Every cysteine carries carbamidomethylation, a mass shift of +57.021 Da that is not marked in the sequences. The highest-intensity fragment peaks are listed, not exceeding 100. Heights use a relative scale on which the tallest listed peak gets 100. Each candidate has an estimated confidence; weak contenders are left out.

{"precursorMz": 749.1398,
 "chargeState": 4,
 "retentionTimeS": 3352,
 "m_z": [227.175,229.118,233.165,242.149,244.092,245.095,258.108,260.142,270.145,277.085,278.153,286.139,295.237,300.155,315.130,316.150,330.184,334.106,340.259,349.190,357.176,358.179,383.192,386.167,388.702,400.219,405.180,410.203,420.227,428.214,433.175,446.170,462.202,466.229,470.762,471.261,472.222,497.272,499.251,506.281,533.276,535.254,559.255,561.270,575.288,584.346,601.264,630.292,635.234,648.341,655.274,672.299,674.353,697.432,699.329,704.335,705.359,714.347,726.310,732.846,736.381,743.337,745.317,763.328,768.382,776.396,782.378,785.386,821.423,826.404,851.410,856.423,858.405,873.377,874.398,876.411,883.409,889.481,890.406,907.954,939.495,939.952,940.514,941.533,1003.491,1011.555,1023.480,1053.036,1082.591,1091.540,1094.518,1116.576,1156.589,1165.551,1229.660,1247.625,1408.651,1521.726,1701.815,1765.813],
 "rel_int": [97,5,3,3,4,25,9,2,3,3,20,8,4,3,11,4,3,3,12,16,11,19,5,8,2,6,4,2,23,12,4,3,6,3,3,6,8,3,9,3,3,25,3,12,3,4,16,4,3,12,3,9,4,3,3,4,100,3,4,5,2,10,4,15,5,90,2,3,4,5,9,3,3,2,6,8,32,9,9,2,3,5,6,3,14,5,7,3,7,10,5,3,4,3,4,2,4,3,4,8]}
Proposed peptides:
  ILIPM(ox)INEAAFIKM(ox)EGVSDIAGIDAAMK (confidence 0.99)
Mods: oxidation on M5 and oxidation on M14
Formula: C132H221N31O41S3
Share of listed intensity explained: 69%
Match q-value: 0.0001
Observed mass: 2992.530 Da
Peak identities:
- y2, 278.153
- y3, 349.190
- y4, 420.227
- y5, 535.254
- y6, 648.341
- y7, 705.359
- y8, 776.396
- y8^2, 388.702
- y9, 889.481
- y11, 1091.540
- y13, 1247.625
- y16^2, 826.404
- b2, 227.175
- b3, 340.259
- b5, 584.346
- b6, 697.432
- b8, 940.514
- b9, 1011.555
- b10, 1082.591
- b11, 1229.660
- b19^2, 1053.036
- y2-H2O, 260.142
- internal DI, 229.118
- internal IAG, 242.149
- internal NE, 244.092
- internal PM(ox), 245.095
- internal DAA, 258.108
- internal M(ox)E, 277.085
- internal EGV, 286.139
- internal DIA, 300.155
- internal NEA, 315.130
- internal SDI, 316.150
- internal M(ox)EG, 334.106
- internal INE, 357.176
- internal IPM(ox), 358.179
- internal NEAA, 386.167
- internal KM(ox)E, 405.180
- internal INEA, 428.214
- internal M(ox)EGV, 433.175
- internal KM(ox)EG, 462.202
- internal LIPM(ox), 471.261
- internal PM(ox)IN, 472.222
- internal PM(ox)INE, 601.264
- internal PM(ox)INEA, 672.299

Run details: Sampled organism(s): Roseburia intestinalis L1-82. Digested with trypsin. The mass spectrometer used was Q Exactive, with HCD as the fragmentation method.